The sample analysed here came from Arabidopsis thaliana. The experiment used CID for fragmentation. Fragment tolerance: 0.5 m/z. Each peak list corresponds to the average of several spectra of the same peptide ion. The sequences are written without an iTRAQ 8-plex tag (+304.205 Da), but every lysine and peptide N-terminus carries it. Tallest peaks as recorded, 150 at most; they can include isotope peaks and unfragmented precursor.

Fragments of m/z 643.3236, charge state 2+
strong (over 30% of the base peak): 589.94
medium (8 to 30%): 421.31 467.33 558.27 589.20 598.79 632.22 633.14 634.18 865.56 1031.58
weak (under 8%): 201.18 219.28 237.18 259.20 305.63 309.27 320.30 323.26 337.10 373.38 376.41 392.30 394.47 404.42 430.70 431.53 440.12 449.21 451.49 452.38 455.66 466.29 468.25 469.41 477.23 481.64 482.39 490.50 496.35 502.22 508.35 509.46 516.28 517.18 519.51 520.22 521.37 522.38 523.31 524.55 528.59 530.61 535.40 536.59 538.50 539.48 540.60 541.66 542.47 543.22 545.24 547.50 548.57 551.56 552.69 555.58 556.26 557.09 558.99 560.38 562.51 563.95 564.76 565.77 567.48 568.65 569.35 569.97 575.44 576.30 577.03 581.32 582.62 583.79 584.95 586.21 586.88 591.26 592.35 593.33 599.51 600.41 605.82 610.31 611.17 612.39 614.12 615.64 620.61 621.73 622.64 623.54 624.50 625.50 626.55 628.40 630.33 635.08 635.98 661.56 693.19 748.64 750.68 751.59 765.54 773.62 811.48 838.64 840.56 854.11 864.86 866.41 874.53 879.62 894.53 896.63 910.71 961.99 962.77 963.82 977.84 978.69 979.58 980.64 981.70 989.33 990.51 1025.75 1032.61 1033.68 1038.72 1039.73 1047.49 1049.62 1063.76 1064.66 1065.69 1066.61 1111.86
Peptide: SEMVNPSFA [fairly high]
Matched intensity: 11%; Backbone bonds with an ion: 3 of 8
Labelled peaks: 219.28 is y2-H2O+ | 421.31 is y4+ | 535.40 is y5+ | 624.50 is a3+ | 751.59 is b4+ | 865.56 is b5+ | 866.41 is b5+ iso1 | 1031.58 is b7-H2O+ | 1049.62 is b7+